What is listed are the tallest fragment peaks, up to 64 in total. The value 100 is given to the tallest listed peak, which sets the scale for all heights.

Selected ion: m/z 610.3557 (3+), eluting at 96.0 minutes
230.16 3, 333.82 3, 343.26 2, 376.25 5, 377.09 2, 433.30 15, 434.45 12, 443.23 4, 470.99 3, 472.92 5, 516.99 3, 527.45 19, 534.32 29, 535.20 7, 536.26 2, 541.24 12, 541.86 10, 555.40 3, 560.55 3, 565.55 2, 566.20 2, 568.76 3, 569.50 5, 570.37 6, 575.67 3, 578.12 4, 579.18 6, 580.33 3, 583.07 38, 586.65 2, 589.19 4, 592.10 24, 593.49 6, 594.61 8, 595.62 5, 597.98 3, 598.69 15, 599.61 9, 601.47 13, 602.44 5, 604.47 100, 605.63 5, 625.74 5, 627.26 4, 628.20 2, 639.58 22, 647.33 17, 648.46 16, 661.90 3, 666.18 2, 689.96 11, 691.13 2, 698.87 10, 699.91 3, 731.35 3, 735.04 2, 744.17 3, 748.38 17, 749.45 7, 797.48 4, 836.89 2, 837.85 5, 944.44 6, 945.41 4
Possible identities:
  (+229.16)-IVHSMFHTITGK(+229.16) (firm, 99%)
Elemental formula: C78[13C]8H139N19[15N]2O20S
Calculated mass: 1828.0435 Da
Precursor mass error: +1.0 ppm
Bonds covered: 9 of 11
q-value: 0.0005
Taxon: Paratrimastix pyriformis
Neutral mass: 1828.045 Da
Order not shown by the fragments: V2-H3, S4-M5
Peak identities: {"b1+": 343.26, "y1+": 376.25, "y2+": 433.30, "y6++": 443.23, "y3+": 534.32, "y3+ 13C": 535.20, "b7++": 541.24, "b8-H2O++": 583.07, "b8++": 592.10, "p-H2O+++": 604.47, "y9++": 625.74, "y4+": 647.33, "b10-H2O++": 689.96, "b10++": 698.87, "y5-NH3+": 731.35, "y5+": 748.38, "y5+ 13C": 749.45, "b5+": 797.48, "b6+": 944.44, "b6+ 13C": 945.41}

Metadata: Species: Paratrimastix pyriformis. Conditions of this sample: material: cells; tmt channels: differential centrifugation subcellular fractions (LOPIT). Protease for the digest: trypsin. Run on Orbitrap Fusion, fragmented with CID. The fragment scans are low resolution (about ±0.5 m/z).